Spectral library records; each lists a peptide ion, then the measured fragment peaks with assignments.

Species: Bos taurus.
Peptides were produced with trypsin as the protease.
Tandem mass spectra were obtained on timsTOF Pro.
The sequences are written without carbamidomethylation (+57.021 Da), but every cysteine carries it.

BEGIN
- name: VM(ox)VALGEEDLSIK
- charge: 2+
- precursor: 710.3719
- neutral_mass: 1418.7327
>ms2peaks
247.112 = 0.31 <b2>
328.165 = 0.07 <b3-H2O>
346.178 = 0.34 <b3>
347.226 = 0.08 <y3>
371.775 = 0.05
417.217 = 0.32 <b4>
430.228 = 0.09
460.308 = 0.10 <y4>
467.297 = 0.07
530.300 = 0.18 <b5>
533.053 = 0.08
538.283 = 0.06
555.858 = 0.06
572.287 = 0.06
574.610 = 0.06
591.642 = 0.07
592.622 = 0.13
593.312 = 0.06
610.602 = 0.07
614.250 = 0.07
653.347 = 0.11
660.841 = 0.26 <y12^2+>
661.331 = 0.11
678.370 = 0.23 <prec-CH4SO^2+>
688.214 = 0.06
702.763 = 0.06
704.378 = 0.20 <y6>
707.379 = 0.06
726.330 = 0.13
833.420 = 0.15 <y7>
854.350 = 0.09
890.435 = 1.00 <y8>
967.430 = 0.24
1003.531 = 0.33 <y9>
1074.564 = 0.46 <y10>
1077.594 = 0.07
1096.464 = 0.11
1096.508 = 0.07
1173.633 = 0.69 <y11>
1209.567 = 0.06
END
Assignment confidence: 99%

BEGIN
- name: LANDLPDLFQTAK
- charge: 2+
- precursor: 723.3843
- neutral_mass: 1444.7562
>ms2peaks
299.169 = 0.06 <b3>
301.110 = 0.04
310.138 = 0.04
326.133 = 0.04
343.156 = 0.04
369.173 = 0.04
386.201 = 0.05 <a4>
398.174 = 0.05
411.220 = 0.04
414.197 = 0.15 <b4>
447.250 = 0.05 <y4>
453.220 = 0.03
456.244 = 0.03
460.740 = 0.03
468.148 = 0.03
482.261 = 0.04
484.258 = 0.03
499.282 = 0.27 <a5>
517.291 = 0.03
527.283 = 0.06 <b5>
579.818 = 0.03
600.313 = 0.03
623.308 = 0.03
624.809 = 0.10
653.284 = 0.03
679.279 = 0.03
701.287 = 0.04
707.406 = 0.06 <y6>
802.439 = 0.04
823.433 = 0.03
832.406 = 0.03
852.443 = 0.03 <b8>
894.268 = 0.03
901.472 = 0.08 <y8-H2O>
906.955 = 0.03
919.482 = 1.00 <y8>
919.514 = 0.03
1032.568 = 0.11 <y9>
1147.598 = 0.10 <y10>
1261.635 = 0.08 <y11>
END
Assignment confidence: 99%

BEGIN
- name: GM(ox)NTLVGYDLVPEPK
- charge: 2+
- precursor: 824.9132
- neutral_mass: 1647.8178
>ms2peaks
235.125 = 0.06
244.167 = 0.19 <y2>
469.234 = 0.08
470.200 = 0.13
470.257 = 0.95 <y4>
501.251 = 0.06
506.295 = 0.06
515.225 = 0.25 <b5-H2O>
523.282 = 0.07
533.235 = 0.24 <b5>
569.330 = 0.19 <y5>
573.238 = 0.06
588.277 = 0.11
604.304 = 0.15
615.292 = 0.08 <b6-NH3>
632.308 = 0.07 <b6>
633.307 = 0.20
633.575 = 0.06
648.341 = 0.06
672.304 = 0.06 <b7-NH3>
784.412 = 0.10
792.927 = 0.09
793.407 = 0.09
797.429 = 0.21 <y7>
816.411 = 0.09 <prec-NH3^2+>
837.139 = 0.07
852.389 = 0.14 <b8>
960.505 = 0.07 <y8>
962.509 = 0.06
1017.521 = 1.00 <y9>
1018.551 = 0.10
1080.519 = 0.27 <b10>
1116.589 = 0.25 <y10>
1117.594 = 0.39
1163.531 = 0.09
1179.572 = 0.06 <b11>
1229.679 = 0.18 <y11>
1405.650 = 0.09 <b13>
1444.781 = 0.12 <y13>
1649.814 = 0.35
END
Assignment confidence: 99%